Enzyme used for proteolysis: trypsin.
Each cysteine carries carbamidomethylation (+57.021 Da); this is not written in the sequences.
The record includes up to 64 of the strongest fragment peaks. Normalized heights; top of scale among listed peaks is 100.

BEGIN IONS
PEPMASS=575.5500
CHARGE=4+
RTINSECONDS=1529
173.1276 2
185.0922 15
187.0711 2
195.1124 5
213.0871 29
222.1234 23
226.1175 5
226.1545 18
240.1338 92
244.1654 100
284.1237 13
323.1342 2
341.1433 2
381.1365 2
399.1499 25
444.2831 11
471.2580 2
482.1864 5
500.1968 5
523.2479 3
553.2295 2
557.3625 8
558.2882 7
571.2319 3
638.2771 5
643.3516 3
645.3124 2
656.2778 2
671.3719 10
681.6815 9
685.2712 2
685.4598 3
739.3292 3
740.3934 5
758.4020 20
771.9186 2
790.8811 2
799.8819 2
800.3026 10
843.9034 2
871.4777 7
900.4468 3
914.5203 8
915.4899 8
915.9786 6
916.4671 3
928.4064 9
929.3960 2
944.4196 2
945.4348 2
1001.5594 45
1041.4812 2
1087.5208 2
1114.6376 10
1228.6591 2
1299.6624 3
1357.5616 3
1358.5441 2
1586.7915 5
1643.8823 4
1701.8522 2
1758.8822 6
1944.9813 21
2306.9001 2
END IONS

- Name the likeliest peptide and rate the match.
  EKPDADTANDKISGGDKISIPK
Confidence: 99%
Alternative assignments: n/a

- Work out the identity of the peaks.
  [(185.0922, "int. PD-CO"), (187.0711, "int. DA"), (213.0871, "int. PD"), (226.1545, "y2-H2O"), (240.1338, "b2-H2O"), (244.1654, "y2"), (284.1237, "int. PDA"), (399.1499, "int. PDAD"), (444.2831, "y4"), (500.1968, "int. PDADT"), (523.2479, "b5-H2O"), (557.3625, "y5"), (571.2319, "int. PDADTA"), (638.2771, "b6-H2O"), (656.2778, "b6"), (685.4598, "y6"), (739.3292, "b7-H2O"), (771.9186, "y15 2+"), (914.5203, "y9"), (915.4899, "y18 2+"), (1001.5594, "y10"), (1114.6376, "y11"), (1643.8823, "y16"), (1944.9813, "y19")]

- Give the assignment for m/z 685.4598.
  Ion y6 is the peak at m/z 685.4598: the last 6 residues (KISIPK), charge 1+.